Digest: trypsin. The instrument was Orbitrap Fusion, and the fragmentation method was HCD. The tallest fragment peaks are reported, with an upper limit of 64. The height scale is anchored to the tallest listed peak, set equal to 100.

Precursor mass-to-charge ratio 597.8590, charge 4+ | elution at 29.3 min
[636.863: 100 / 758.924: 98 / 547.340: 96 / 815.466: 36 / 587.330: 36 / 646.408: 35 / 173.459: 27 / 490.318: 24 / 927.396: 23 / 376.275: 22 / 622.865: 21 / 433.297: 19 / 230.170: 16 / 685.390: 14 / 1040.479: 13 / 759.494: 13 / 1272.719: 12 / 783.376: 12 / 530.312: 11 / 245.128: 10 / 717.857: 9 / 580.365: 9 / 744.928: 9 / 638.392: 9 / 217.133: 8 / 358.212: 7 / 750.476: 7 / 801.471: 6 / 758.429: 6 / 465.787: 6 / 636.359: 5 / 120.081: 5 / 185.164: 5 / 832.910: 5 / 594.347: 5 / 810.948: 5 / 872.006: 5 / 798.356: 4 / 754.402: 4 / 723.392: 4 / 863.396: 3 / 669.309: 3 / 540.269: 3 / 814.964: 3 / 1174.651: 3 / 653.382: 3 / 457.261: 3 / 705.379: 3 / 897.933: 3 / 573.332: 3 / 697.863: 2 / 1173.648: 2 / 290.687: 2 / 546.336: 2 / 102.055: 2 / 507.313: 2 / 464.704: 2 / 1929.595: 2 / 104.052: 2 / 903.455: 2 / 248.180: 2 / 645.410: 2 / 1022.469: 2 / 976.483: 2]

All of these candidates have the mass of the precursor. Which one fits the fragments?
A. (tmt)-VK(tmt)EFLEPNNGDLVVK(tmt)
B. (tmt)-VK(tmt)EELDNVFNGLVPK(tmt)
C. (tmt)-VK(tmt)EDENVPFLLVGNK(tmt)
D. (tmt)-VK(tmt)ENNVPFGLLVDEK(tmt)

Option C. Matched b and y ions per candidate: 1 for A, 1 for B, 15 for C and 1 for D.

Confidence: 99%
Marked peaks: 102.055 [immonium E]; 120.081 [immonium F]; 217.133 [PF-CO internal]; 230.170 [intact tag]; 245.128 [PF internal]; 358.212 [PFL internal]; 376.275 [y1+]; 465.787 [b4++]; 490.318 [y2+]; 530.312 [b5++]; 547.340 [y3+]; 587.330 [b6++]; 636.863 [b7++]; 646.408 [y4+]; 685.390 [b8++]; 758.924 [b9++]; 759.494 [y5+]; 815.466 [b10++]; 872.006 [b11++]; 1173.648 [b6+]; 1174.651 [b6+ 13C]; 1272.719 [b7+]
Further peaks fit a co-eluting peptide: (tmt)-YM(ox)EEEILGFGK(tmt), charge 3, m/z 597.32; its peaks: 433.297 [y2+]; 540.269 [b2+]; 580.365 [y3+]; 669.309 [b3+]; 750.476 [y5+]; 798.356 [b4+]; 927.396 [b5+]; 1040.479 [b6+]